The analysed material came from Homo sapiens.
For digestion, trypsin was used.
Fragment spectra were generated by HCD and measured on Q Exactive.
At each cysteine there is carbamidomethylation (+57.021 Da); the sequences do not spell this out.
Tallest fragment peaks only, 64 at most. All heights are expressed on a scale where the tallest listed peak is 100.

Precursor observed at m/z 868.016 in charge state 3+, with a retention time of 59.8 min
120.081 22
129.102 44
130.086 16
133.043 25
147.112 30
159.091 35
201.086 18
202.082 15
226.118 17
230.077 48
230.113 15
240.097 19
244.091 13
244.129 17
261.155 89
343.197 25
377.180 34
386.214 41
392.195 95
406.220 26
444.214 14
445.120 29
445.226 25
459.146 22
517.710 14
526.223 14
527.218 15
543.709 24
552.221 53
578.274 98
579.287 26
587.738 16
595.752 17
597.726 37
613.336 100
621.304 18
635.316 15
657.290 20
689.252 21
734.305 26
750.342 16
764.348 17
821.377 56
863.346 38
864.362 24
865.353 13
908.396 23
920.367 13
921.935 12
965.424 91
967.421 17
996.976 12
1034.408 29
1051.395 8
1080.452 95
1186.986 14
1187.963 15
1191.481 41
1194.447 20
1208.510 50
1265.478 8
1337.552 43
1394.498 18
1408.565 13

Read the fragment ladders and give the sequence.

The precursor ion (m/z 868.016, charge 3+) has a neutral mass of 2601.026 Da.

Series: y; read from: C-terminus; start: water plus a proton (19.018):
y1 147.112: +128.094 = K
y2 261.155: +114.043 = N
y3 392.195: +131.040 = M
y4 578.274: +186.079 = W
y5 764.348: +186.074 = W
y6 821.377: +57.029 = G
y7 908.396: +87.019 = S
y8 965.424: +57.028 = G
y9 1080.452: +115.028 = D
y10 1208.510: +128.058 = Q
y11 1337.552: +129.042 = E
From the last y ion to the whole peptide (MH+): 1264.48 = unidentified residues

Here is the b series, read from the N-terminus and starting from a proton (1.007):
b2 230.077: +229.070 = a gap that fits D + N (order open)
b4 459.146: +229.069 = a gap that fits D + N (order open)
b6 734.305: +275.159 = a gap that fits F + K (order open)
b7 863.346: +129.041 = E
b8 920.367: +57.021 = G
b9 1034.408: +114.041 = N
b10 1194.447: +160.039 = C(+57.02)
b11 1265.478: +71.031 = A

From these steps alone: (229.070 Da)(229.069 Da)(275.159 Da)EGNCAEQDGSGWWMNK.

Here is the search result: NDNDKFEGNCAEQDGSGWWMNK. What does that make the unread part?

229.070 = ND (calculated 229.070)
229.069 = ND (calculated 229.070)
275.159 = KF (calculated 275.163)
The whole peptide comes to 2601.029 Da, against 2601.026 measured.

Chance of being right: 0.99
Labelled peaks: 147.11 = y1, 261.16 = y2, 392.20 = y3, 578.27 = y4, 764.35 = y5, 821.38 = y6, 908.40 = y7, 965.42 = y8, 1080.45 = y9, 1208.51 = y10, 1337.55 = y11, 1186.99 = y20++, 230.08 = b2, 459.15 = b4, 734.31 = b6, 863.35 = b7, 920.37 = b8, 1034.41 = b9, 517.71 = b9++, 1194.45 = b10, 597.73 = b10++, 1265.48 = b11, 129.10 = y1-H2O, 130.09 = y1-NH3, 244.13 = y2-NH3, 1191.48 = y10-NH3, 595.75 = y10-H2O++, 689.25 = b12-NH3++, 202.08 = a2, 201.09 = internal-AE, 244.09 = internal-QD, 120.08 = F immonium, 133.04 = C(cam) immonium, 159.09 = W immonium